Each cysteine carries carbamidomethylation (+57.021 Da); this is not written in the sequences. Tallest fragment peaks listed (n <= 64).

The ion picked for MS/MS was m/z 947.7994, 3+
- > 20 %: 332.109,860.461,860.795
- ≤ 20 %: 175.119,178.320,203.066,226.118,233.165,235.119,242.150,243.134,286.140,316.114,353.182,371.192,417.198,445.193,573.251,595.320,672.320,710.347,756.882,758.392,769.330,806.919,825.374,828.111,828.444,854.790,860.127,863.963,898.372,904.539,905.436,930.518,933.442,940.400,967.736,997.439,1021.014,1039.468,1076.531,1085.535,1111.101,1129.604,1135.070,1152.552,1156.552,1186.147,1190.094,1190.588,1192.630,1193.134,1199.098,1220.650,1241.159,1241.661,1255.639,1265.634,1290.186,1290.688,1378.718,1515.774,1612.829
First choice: SDEIQVEGEELPHLLLVDDDATFTR
Reliability: 99%
Molecular formula: C123H193N31O46 | Theoretical neutral mass: 2840.3716 Da | Precursor mass error: +1.7 ppm | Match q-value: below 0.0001 | Observed mass: 2840.376 Da | Order not shown by the fragments: S1-D2, G8-L11, A21-T24
Marked peaks: {"y1+": 175.119, "b2+": 203.066, "int. PH": 235.119, "int. IQ": 242.150, "int. EI": 243.134, "int. VEG": 286.140, "int. EGE": 316.114, "b3+": 332.109, "int. EIQ-H2O": 353.182, "int. EIQ": 371.192, "a4+": 417.198, "b4+": 445.193, "b5+": 573.251, "y5+": 595.320, "b6+": 672.320, "y6+": 710.347, "y13++": 758.392, "y14++": 806.919, "y7+": 825.374, "y8+": 940.400, "y18++": 1021.014, "y9+": 1039.468, "y19-H2O++": 1076.531, "y19++": 1085.535, "y20++": 1135.070, "y10+": 1152.552, "y21-H2O++": 1190.094, "y21-NH3++": 1190.588, "y21++": 1199.098, "y22++": 1255.639, "y11+": 1265.634, "y12+": 1378.718, "y13+": 1515.774, "y14+": 1612.829}

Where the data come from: Experimental condition: organism: Homo sapiens; method: Orbitrap Fusion Lumos, trypsin digest, EThcD. The proteins underwent trypsin digestion. Fragmentation | HCD.